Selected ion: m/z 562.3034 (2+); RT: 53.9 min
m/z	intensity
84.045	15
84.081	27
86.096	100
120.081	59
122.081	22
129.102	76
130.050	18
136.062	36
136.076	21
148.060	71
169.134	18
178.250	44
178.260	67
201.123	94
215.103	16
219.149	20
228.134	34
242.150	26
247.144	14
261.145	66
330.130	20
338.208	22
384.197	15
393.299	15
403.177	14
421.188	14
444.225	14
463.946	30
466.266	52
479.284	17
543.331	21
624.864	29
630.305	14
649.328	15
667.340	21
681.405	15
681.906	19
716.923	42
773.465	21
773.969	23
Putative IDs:
1) [-17.0265]-QLLQSNPVLE (high)
Modified residues: cyclisation to pyroglutamate on the N-terminus
Calculated monoisotopic mass: 1122.5921 Da
Precursor error: +0.1 ppm
Cleavages seen: 5 of 9
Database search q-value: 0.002
Observed mass: 1122.592 Da
Explained peaks:
84.045	15	a_1
84.081	27	unknown
86.096	100	immonium L/I
120.081	59	unknown
122.081	22	unknown
129.102	76	unknown
130.050	18	y_1-H2O
136.062	36	unknown
136.076	21	unknown
148.060	71	y_1
169.134	18	unknown
178.250	44	unknown
178.260	67	unknown
201.123	94	unknown
215.103	16	unknown
219.149	20	unknown
228.134	34	unknown
242.150	26	unknown
247.144	14	unknown
261.145	66	y_2
330.130	20	unknown
338.208	22	b_3
384.197	15	unknown
393.299	15	unknown
403.177	14	unknown
421.188	14	unknown
444.225	14	unknown
463.946	30	unknown
466.266	52	b_4
479.284	17	unknown
543.331	21	unknown
624.864	29	unknown
630.305	14	unknown
649.328	15	b_6-H2O
667.340	21	b_6
681.405	15	unknown
681.906	19	unknown
716.923	42	unknown
773.465	21	unknown
773.969	23	unknown

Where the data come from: Species sampled: Homo sapiens. Recorded for this sample: material: cell lysate affinity pull-down; extract: anti-HA pull-down. Protease for the digest: Glu-C. Peptides were fragmented with HCD and the spectra were recorded on Orbitrap Fusion Lumos.